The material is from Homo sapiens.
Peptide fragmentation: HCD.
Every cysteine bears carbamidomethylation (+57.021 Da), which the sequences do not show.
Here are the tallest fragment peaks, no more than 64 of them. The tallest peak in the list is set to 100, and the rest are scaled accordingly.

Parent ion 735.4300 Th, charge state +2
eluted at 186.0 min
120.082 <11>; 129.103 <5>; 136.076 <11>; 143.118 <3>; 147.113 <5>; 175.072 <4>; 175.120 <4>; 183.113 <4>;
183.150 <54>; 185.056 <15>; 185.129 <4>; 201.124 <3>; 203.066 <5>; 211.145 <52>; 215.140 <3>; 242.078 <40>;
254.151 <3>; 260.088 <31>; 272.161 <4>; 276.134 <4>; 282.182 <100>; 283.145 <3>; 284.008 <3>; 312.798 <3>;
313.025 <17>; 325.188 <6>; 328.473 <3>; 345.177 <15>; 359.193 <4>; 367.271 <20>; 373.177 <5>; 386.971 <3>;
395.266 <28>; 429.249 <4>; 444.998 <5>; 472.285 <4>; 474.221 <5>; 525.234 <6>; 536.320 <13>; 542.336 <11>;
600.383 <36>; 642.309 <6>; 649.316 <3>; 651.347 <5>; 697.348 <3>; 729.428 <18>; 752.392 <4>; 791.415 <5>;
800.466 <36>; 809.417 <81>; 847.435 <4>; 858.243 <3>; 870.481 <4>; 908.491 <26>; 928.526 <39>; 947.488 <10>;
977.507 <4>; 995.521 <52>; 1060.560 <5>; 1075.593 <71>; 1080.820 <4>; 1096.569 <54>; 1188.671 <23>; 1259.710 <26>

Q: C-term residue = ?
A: Residue: lysine (K).

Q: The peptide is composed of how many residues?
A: Peptide length = 13 residues.

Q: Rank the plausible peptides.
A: PLAIFQAEPTVRK 0.99

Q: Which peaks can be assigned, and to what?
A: 120.082 -> immonium F, 129.103 -> y1-H2O+, 147.113 -> y1+, 183.113 -> internal-TV-H2O, 183.150 -> a2+, 185.129 -> internal-LA, 201.124 -> internal-TV, 211.145 -> b2+, 276.134 -> internal-FQ, 282.182 -> b3+, 367.271 -> a4+, 395.266 -> b4+, 542.336 -> b5+, 600.383 -> y5+, 729.428 -> y6+, 800.466 -> y7+, 870.481 -> b8+, 928.526 -> y8+, 1075.593 -> y9+, 1188.671 -> y10+, 1259.710 -> y11+

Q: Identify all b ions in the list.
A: b2, b3, b4, b5 and b8.

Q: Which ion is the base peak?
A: The peak at m/z 282.182 belongs to b3+, i.e. the first 3 residues (PLA), charge 1+.

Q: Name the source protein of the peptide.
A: DNA polymerase epsilon catalytic subunit A (POLE, Q07864), residues 1095 to 1107.